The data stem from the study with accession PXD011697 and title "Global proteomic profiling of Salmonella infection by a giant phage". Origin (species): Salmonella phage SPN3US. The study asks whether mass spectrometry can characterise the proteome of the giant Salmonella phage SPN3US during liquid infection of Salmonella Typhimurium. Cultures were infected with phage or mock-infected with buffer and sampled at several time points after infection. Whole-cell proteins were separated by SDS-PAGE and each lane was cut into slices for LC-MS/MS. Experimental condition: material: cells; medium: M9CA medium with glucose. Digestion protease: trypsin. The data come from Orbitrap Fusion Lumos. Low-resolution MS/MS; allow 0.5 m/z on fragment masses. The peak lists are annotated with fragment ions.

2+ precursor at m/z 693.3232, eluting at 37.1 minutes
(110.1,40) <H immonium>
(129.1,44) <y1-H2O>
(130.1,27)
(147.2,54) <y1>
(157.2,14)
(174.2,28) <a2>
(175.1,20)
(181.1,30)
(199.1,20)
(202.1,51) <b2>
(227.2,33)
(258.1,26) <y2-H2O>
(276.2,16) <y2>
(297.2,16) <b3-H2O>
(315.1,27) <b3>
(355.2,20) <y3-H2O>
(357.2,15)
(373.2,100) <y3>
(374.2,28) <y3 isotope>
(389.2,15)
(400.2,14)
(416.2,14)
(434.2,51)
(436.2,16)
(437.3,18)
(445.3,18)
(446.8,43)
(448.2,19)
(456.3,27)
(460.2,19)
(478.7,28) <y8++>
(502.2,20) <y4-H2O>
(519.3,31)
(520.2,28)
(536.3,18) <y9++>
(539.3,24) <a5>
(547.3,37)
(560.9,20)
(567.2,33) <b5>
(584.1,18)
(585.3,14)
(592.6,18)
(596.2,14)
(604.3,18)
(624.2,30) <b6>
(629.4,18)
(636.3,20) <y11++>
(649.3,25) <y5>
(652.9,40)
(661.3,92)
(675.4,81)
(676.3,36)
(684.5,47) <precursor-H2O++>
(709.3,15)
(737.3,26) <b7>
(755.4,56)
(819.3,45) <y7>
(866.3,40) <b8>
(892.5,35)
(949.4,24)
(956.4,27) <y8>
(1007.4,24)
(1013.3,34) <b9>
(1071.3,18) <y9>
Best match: NSLDHGIEM[+15.9949]PEK (0.99)
Mass error: +1.9 ppm; Share of listed intensity explained: 46%; Cleavages seen: 11 of 11; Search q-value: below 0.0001; Neutral mass: 1384.632 Da; Stretches of unproven order: none